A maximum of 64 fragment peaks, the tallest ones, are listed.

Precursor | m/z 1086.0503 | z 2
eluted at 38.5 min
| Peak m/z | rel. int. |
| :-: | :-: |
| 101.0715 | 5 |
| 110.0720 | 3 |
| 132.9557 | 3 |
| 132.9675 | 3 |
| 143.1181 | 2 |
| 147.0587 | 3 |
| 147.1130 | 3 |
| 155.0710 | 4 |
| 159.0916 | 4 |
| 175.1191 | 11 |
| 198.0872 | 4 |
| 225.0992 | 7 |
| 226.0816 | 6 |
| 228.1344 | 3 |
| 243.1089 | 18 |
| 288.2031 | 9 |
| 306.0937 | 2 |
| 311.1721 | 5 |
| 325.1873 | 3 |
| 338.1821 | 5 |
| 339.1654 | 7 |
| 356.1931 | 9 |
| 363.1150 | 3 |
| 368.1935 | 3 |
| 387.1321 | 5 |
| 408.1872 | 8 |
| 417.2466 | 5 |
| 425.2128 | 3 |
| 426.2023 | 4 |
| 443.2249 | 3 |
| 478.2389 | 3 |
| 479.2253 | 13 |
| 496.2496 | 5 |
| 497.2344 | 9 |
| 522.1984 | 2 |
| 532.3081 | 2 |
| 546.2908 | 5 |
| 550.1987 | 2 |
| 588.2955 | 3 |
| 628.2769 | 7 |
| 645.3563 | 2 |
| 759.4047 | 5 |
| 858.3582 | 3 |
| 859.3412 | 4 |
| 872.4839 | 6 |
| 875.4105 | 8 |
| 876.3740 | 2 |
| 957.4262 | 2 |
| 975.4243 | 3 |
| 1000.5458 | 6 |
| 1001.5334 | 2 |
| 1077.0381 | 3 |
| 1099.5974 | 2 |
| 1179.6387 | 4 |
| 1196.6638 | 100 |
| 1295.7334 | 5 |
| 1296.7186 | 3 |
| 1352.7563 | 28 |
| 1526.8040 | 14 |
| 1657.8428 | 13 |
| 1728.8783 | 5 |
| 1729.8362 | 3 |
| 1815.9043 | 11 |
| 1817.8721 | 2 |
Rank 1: none found
Observed mass: 2170.086 Da

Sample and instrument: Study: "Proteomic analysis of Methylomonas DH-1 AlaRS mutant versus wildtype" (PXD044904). The biological material was derived from Methylomonas sp. Experimental condition: strain: DH-1; material: cells; medium: nitrate mineral salts medium with 20% methane. Proteins were cut into peptides with trypsin. Mass spectrometer Q Exactive Plus, fragmentation HCD.